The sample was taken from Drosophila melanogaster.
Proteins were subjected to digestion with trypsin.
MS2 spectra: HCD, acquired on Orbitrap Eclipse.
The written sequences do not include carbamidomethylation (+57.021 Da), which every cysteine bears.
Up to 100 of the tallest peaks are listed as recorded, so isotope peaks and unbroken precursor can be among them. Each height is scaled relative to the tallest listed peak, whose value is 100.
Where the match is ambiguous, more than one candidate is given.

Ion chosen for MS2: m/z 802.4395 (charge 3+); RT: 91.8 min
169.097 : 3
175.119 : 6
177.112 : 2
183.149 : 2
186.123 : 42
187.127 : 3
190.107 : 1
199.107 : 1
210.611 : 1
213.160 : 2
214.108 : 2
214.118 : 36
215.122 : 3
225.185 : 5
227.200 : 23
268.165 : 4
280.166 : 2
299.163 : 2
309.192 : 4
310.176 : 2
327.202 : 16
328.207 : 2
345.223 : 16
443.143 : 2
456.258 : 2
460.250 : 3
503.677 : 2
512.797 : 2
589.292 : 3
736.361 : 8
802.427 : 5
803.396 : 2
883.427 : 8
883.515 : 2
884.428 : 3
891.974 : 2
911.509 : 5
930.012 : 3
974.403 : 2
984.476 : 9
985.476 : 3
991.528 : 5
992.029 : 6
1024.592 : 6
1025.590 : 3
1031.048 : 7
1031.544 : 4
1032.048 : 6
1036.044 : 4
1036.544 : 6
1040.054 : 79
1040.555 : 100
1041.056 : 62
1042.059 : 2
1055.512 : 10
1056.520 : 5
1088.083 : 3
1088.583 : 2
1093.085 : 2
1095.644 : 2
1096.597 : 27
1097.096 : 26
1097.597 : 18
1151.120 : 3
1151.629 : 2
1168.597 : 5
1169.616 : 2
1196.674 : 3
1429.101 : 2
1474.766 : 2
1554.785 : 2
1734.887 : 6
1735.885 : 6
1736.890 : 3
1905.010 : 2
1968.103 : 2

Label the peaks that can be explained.
175.12 → y1 +R
345.22 → y3 +GL
460.25 → y4 +D
589.29 → y5 +E
736.36 → y6 +F
883.43 → y7 +F
984.48 → y8 +T
1055.51 → y9 +A
1168.60 → y10 +I
1554.79 → y13 +LCL
991.53 → y17^2
1040.05 → y18^2 +P
1096.60 → y19^2 +L
214.12 → b2 +NV
327.20 → b3 +L
1031.05 → b18^2
1088.08 → y19-17^2
309.19 → b3-18
310.18 → b3-17
186.12 → a2
199.11 → PT internal
213.16 → VL internal
187.13 → a2 13C
215.12 → b2 13C
328.21 → b3 13C
884.43 → y7 13C
985.48 → y8 13C
992.03 → y17^2 13C
1031.54 → b18^2 13C
1032.05 → b18^2 13C2
1040.56 → y18^2 13C
1041.06 → y18^2 13C2
1056.52 → y9 13C
1088.58 → y19-17^2 13C
1097.10 → y19^2 13C
1097.60 → y19^2 13C2

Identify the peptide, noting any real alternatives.
NVLPTVARLCLIATFFEDGLR
Probability: 99%

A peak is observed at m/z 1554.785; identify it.
The peak at m/z 1554.785 is assigned to y13, which represents the last 13 residues (LCLIATFFEDGLR), charge 1+.

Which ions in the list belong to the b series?
b2, b3 and b18.

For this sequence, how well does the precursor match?
Using the theoretical m/z of 802.4385, one obtains an error of +1.2 ppm.

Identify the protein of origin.
Surfeit locus protein 4 homolog (Surf4, O18405), residues 24 to 44.